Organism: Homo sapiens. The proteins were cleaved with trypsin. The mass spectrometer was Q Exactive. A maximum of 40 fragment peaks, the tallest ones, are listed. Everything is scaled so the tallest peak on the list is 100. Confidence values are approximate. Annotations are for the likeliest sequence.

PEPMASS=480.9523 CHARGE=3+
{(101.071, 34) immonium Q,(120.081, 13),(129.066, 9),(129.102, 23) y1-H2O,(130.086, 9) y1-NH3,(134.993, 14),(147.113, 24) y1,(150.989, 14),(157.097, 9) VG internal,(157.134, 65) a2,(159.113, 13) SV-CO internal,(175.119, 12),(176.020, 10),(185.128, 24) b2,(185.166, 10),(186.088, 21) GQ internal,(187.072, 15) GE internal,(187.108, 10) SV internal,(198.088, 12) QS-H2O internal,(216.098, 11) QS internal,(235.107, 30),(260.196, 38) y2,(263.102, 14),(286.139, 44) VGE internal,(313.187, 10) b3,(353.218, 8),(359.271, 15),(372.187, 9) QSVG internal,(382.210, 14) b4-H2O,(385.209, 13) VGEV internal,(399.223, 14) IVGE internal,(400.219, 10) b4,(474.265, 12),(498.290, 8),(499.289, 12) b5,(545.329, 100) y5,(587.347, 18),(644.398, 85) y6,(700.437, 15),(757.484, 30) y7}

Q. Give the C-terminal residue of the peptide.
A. Residue: lysine (K).

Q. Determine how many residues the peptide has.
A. It contains 14 residues.

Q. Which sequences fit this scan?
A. ALQSVGQIVGEVLK
Certainty: 0.99

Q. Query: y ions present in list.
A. y1, y2, y5, y6 and y7.

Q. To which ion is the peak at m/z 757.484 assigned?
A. The ion at m/z 757.484 is y7, corresponding to the last 7 residues (IVGEVLK), charge 1+.